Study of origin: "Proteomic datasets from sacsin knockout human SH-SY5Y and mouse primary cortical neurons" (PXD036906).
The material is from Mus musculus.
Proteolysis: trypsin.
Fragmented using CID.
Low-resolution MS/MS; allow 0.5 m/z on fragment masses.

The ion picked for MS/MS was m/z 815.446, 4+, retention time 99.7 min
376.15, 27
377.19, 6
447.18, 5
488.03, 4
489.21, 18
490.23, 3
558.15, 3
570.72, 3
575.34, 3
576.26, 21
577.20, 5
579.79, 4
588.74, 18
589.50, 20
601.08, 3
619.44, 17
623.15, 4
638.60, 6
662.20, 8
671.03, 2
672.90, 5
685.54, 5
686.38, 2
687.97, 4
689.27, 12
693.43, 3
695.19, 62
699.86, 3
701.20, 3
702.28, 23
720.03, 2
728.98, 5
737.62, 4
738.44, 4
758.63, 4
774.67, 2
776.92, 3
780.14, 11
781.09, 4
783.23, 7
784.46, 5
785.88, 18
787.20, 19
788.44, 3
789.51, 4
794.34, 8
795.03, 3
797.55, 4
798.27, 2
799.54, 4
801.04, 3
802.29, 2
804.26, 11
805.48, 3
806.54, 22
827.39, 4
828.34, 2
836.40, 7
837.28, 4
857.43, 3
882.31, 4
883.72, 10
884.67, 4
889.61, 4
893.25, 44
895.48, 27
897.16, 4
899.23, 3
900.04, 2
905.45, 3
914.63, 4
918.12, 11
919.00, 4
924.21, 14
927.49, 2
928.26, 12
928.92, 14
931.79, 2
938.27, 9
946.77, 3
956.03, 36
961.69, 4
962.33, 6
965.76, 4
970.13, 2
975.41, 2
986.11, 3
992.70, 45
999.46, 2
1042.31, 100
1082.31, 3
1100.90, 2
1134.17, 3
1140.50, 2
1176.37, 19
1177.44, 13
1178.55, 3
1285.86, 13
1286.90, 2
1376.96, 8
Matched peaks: {"y1+": 376.15, "y2+": 489.21, "y3+": 576.26, "y4+": 689.27, "y5+": 804.26, "y6+": 905.45, "y9+": 1176.37, "y9++": 588.74, "y11++": 702.28, "y13++": 794.34, "b13++": 893.25, "b14++": 928.92, "b16++": 1042.31, "b21++": 1285.86, "y5-NH3+": 787.20, "b11++ or y13-NH3++": 785.88, "b15++ or y7+": 992.70, "y1+ isotope": 377.19, "y2+ isotope": 490.23, "y3+ isotope": 577.20}
Candidate sequences:
- (tmt)-LHIPWSYEDSLTIAQVPSSTDISLK(tmt) [0.99]
Chemical formula: C143[13C]8H238N32[15N]2O45 | Bonds covered: 10 of 24 | Protein match: GPI inositol-deacylase (Pgap1, Q3UUQ7) | Protein positions: 526-550 | Organism: Mus musculus